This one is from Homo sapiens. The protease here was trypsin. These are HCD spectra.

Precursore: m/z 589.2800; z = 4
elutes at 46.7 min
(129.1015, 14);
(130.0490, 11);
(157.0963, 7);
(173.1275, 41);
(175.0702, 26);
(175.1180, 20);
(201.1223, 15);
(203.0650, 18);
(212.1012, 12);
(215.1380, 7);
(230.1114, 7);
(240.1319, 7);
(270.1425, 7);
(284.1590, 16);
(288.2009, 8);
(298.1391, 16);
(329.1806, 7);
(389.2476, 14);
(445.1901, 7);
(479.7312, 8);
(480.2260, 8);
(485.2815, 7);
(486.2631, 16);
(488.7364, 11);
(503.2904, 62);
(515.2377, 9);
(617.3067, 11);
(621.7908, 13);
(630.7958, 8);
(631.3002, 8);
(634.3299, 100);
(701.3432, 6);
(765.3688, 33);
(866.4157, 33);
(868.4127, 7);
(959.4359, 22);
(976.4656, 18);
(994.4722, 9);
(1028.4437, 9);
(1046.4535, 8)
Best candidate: DSLEKQEESITVQTMMNTLR as its M+1 isotope (medium, 80%); or DSLEKQEESITVQ(+0.98)TMMNTLR (very low, 10%)
The extra dalton could be deamidation or an isotope peak.
Protein: Secernin-1 (SCRN1, Q12765) | Organism: Homo sapiens | Measured neutral mass: 2353.091 Da (M+1 peak)
Identified fragments (best match): 175.1180 (y1), 288.2009 (y2), 389.2476 (y3), 503.2904 (y4), 634.3299 (y5), 765.3688 (y6), 866.4157 (y7), 994.4722 (y8), 203.0650 (b2), 445.1901 (b4), 701.3432 (b6), 1046.4535 (b9), 630.7958 (b11²⁺), 485.2815 (y4-H2O), 486.2631 (y4-NH3), 617.3067 (y5-NH3), 976.4656 (y8-H2O), 488.7364 (y8-H2O²⁺), 298.1391 (b3-H2O), 1028.4437 (b9-H2O), 621.7908 (b11-H2O²⁺), 175.0702 (a2), 173.1275 (int SL-CO), 201.1223 (int SL), 212.1012 (int QT-H2O), 215.1380 (int IT), 230.1114 (int QT), 329.1806 (int TVQ), 631.3002 (b11²⁺+i)